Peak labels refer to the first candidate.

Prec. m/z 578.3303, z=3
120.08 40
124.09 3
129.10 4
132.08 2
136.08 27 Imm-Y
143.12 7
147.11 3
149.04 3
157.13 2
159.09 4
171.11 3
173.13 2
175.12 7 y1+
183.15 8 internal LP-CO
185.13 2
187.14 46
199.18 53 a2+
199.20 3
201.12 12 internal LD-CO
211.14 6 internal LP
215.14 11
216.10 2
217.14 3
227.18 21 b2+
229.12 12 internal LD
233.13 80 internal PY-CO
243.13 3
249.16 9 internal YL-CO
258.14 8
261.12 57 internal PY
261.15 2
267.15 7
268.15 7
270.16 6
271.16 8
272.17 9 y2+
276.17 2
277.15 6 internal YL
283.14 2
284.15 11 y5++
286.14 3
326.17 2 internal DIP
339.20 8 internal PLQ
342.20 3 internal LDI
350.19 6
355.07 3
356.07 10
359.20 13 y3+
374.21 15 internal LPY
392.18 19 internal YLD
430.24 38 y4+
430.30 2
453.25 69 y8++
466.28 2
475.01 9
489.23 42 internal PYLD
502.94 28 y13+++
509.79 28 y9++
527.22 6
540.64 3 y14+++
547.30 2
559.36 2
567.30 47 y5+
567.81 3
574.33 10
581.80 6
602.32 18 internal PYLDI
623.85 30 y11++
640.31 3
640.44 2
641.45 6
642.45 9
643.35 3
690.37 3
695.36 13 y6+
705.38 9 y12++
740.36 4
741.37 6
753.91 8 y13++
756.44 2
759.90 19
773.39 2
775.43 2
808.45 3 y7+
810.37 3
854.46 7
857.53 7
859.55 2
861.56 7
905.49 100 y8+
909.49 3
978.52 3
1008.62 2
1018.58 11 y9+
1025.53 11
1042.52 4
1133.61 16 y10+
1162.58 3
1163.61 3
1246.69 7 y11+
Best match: ILPYLDIPLQHASPR, confident, 99%
Chemical formula: C81H129N21O21 | Precursor mass error: +1.1 ppm | Intensity explained: 70% | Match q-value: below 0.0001 | Protein match: Ribosomal protein uS12 methylthiotransferase RimO (rimO, P0AEI5) | Protein's organism: Escherichia coli | Measured neutral mass: 1731.969 Da

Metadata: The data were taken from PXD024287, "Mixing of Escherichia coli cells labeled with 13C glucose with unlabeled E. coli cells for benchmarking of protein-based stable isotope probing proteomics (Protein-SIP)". The sample was taken from Escherichia coli. Conditions of this sample: strain: K-12; material: cell pellet; medium: M9 minimal medium with glucose. Digestion of the proteins employed trypsin. Instrument used: Q Exactive Plus. Fragmentation used: HCD.